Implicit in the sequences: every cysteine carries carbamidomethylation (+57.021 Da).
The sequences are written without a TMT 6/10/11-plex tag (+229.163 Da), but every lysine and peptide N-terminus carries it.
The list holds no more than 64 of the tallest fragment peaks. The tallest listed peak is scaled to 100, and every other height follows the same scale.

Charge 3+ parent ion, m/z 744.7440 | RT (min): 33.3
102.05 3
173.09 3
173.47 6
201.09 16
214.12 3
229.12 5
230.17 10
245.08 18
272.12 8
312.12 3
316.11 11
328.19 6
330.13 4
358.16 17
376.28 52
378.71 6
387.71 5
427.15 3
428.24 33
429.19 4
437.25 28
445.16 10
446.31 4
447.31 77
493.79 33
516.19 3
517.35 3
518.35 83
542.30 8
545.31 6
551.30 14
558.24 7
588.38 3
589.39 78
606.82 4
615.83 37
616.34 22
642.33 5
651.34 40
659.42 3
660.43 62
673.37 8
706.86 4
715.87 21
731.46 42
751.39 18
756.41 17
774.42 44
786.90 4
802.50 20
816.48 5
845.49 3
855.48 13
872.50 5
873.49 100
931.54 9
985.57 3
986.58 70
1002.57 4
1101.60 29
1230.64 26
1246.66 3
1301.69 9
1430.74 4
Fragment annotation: 102.05 -> immonium E, 173.09 -> internal EA-CO, 201.09 -> internal EA, 214.12 -> internal AAA, 229.12 -> internal ID, 230.17 -> whole tag, 245.08 -> internal DE, 272.12 -> internal AEA, 312.12 -> internal EAE-H2O, 316.11 -> internal DEA, 328.19 -> internal VID, 330.13 -> internal EAE, 358.16 -> internal IDE, 376.28 -> y1, 445.16 -> internal DEAE, 447.31 -> y2, 518.35 -> y3, 545.31 -> b3, 589.39 -> y4, 660.43 -> y5, 673.37 -> b5, 731.46 -> y6, 756.41 -> b6-H2O, 774.42 -> b6, 802.50 -> y7, 845.49 -> a7, 855.48 -> b7-H2O, 873.49 -> b7, 931.54 -> y8, 986.58 -> b8, 1002.57 -> y9, 1101.60 -> b9, 1230.64 -> b10, 1246.66 -> y11, 1301.69 -> b11
Assignment: VSEAGTVIDEAEAAAAAAK (0.99)
Elemental formula: C90[13C]8H164N22[15N]2O34
Calculated monoisotopic mass: 2231.2051 Da
Backbone bonds with an ion: 15 of 18
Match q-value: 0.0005

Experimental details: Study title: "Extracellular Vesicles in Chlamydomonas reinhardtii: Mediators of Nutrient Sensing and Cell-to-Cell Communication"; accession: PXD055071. The sample originates from Chlamydomonas reinhardtii. Sample conditions: material: extracellular vesicles from culture medium. The enzyme used for digestion was trypsin. Measured on Orbitrap Fusion (HCD).